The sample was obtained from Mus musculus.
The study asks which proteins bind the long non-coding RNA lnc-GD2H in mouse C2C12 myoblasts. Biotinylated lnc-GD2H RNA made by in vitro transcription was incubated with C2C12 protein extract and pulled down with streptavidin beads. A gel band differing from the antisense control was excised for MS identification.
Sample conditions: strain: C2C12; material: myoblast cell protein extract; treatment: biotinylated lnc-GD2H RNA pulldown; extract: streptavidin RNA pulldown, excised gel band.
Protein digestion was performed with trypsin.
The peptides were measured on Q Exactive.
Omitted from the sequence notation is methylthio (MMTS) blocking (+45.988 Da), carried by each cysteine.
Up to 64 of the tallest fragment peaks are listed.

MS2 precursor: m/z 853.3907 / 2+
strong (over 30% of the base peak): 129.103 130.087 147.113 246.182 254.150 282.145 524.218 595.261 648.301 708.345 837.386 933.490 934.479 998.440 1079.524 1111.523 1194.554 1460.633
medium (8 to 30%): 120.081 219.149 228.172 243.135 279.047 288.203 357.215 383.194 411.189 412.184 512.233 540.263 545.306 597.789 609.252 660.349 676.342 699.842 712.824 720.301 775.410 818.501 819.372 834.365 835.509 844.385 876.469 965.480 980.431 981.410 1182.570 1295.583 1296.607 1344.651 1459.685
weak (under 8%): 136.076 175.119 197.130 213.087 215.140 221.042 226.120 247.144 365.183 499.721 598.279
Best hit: (pyro)-QGLETDNKELACEVK [99%]
Molecular formula: C70H116N18O27S2; Calculated mass: 1704.7699 Da; Mass error: -1.8 ppm; Intensity explained: 70%; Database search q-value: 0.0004; Species: Mus musculus; Neutral mass: 1704.767 Da
Assigned peaks:
y1-H2O: 129.103
y1-NH3: 130.087
y1: 147.113
internal LE-CO: 215.140
internal AC: 221.042
y2-H2O: 228.172
internal LE: 243.135
y2: 246.182
a3: 254.150
internal CE: 279.047
b3: 282.145
y3-H2O: 357.215
a4: 383.194
b4: 411.189
b9^2: 499.721
b5: 512.233
y4: 524.218
y9^2: 540.263
y5: 595.261
y10^2: 597.789
b6-H2O: 609.252
y11^2: 648.301
y6: 708.345
y12^2: 712.824
y7-H2O: 819.372
y7: 837.386
precursor-H2O^2: 844.385
y8: 965.480
b9-H2O: 980.431
b9-NH3: 981.410
b9: 998.440
y9: 1079.524
b10: 1111.523
b11: 1182.570
y10: 1194.554
y11: 1295.583